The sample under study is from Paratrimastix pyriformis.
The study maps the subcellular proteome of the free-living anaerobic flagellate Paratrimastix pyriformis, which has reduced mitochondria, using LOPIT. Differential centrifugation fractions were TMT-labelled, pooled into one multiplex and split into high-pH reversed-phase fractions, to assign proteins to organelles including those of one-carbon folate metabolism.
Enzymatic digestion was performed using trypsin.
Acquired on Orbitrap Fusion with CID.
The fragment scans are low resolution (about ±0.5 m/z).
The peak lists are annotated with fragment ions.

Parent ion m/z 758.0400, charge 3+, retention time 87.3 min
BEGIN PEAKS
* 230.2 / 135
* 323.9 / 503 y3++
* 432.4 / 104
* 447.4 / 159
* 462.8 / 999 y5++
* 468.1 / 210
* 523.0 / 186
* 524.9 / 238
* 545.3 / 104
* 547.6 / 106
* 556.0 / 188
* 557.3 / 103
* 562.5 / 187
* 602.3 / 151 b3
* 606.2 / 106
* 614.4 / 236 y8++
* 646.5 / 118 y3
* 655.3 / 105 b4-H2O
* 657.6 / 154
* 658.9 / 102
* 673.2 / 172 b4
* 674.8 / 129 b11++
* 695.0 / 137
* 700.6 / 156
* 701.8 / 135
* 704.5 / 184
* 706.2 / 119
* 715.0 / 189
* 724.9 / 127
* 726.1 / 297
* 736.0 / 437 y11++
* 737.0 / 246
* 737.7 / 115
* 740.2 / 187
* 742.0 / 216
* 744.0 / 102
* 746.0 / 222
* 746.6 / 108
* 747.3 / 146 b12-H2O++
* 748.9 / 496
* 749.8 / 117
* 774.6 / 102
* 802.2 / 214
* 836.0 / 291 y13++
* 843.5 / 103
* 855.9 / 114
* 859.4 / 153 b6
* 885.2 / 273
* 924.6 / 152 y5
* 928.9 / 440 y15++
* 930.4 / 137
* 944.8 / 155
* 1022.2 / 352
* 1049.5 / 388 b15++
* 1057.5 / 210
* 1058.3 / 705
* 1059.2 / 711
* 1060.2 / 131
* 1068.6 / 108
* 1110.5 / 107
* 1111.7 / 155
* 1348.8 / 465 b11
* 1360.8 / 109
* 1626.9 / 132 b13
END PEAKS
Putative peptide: (tmt)-WGEAEGVSMGDYDNK(tmt)R
Assignment confidence: 0.99
Modifications: a TMT 6/10/11-plex tag on the N-terminus and a TMT 6/10/11-plex tag on K15 | Mass error: -0.6 ppm | Matched intensity: 36% | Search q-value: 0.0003 | Source protein: Polymer-forming cytoskeletal family protein (PAPYR_5260, A0ABQ8UIC7) | Location: 92-107